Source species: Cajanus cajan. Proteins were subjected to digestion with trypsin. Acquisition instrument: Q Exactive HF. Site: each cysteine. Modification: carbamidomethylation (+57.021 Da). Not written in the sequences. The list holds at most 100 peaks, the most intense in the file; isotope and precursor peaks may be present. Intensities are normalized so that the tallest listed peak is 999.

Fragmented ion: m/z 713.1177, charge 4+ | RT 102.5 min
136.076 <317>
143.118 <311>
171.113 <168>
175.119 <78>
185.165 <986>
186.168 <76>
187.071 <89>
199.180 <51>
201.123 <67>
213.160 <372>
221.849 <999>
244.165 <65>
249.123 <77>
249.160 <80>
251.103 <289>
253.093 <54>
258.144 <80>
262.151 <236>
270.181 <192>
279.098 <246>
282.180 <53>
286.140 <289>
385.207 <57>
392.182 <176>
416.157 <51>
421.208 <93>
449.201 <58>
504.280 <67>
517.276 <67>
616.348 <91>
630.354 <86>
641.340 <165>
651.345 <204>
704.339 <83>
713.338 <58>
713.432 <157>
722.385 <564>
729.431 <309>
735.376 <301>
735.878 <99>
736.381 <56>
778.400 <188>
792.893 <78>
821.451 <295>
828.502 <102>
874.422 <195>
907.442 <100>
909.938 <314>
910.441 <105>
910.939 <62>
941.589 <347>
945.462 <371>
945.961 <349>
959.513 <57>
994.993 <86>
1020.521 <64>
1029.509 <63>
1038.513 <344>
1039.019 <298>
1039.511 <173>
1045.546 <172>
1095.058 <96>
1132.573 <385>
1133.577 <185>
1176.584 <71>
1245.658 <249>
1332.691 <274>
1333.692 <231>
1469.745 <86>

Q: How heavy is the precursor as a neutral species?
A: The m/z less the proton mass (1.00728), all multiplied by 4, is 2848.442 Da.

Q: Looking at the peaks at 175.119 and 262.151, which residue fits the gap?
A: The gap comes to 87.032. The residue that fits is serine (S), residue mass 87.032.

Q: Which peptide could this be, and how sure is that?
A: LVGIDYLSVAAYDHSISSHVAFLESR
Estimated confidence: firm

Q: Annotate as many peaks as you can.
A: 136.076 imm. Y, 143.118 internal-GI-CO, 171.113 internal-GI, 175.119 y1, 185.165 a2, 186.168 a2 13C, 201.123 internal-LS, 213.160 b2, 251.103 internal-DY-CO, 253.093 internal-DH, 258.144 internal-SVA, 262.151 y2, 270.181 b3, 279.098 internal-DY, 286.140 internal-GID, 385.207 internal-VGID, 392.182 internal-IDY, 416.157 internal-YDH, 449.201 internal-GIDY, 504.280 y4, 651.345 y5, 722.385 y6, 735.376 y13^2+, 735.878 y13^2+ 13C, 736.381 y13^2+ 13C2, 792.893 y14^2+, 821.451 y7, 874.422 y15^2+, 909.938 y16^2+, 910.441 y16^2+ 13C, 910.939 y16^2+ 13C2, 945.462 y17^2+, 945.961 y17^2+ 13C, 994.993 y18^2+, 1029.509 y19-H2O^2+, 1038.513 y19^2+, 1039.019 y19^2+ 13C, 1045.546 y9, 1095.058 y20^2+, 1132.573 y10, 1133.577 y10 13C, 1176.584 y21^2+, 1245.658 y11, 1332.691 y12, 1333.692 y12 13C, 1469.745 y13
Another precursor seems to contribute: GEEGILVLVCLPK, charge 2, m/z 713.90; its peaks: 187.071 b2, 244.165 y2, 616.348 y5, 729.431 y6, 828.502 y7, 941.589 y8